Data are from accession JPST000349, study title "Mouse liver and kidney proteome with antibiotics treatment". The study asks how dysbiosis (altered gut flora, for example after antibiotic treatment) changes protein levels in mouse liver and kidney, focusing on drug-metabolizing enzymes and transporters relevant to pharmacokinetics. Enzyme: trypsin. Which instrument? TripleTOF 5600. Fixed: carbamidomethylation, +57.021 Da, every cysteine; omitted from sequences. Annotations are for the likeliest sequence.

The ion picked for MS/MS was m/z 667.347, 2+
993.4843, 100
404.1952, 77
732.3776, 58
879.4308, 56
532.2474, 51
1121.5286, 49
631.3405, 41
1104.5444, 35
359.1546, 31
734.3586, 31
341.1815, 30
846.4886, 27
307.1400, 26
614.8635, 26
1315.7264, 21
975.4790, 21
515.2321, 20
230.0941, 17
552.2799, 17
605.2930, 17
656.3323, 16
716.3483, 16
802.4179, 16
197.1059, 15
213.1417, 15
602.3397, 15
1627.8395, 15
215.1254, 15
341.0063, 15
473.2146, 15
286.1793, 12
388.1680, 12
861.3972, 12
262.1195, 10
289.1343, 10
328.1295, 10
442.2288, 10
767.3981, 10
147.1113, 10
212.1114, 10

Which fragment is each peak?
* 147.1113 = y1
* 307.1400 = y2
* 404.1952 = y3
* 515.2321 = y4-NH3
* 532.2474 = y4
* 602.3397 = b5
* 732.3776 = y6
* 879.4308 = y7
* 975.4790 = y8-H2O
* 993.4843 = y8
* 1121.5286 = y9

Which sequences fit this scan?
1. VLQNFTVQPCK (prob. 0.99)

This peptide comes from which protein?
Cytochrome P450 3A13 (Cyp3a13, Q64464), residues 459 to 469.

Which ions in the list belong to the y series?
y1, y2, y3, y4, y6, y7, y8 and y9.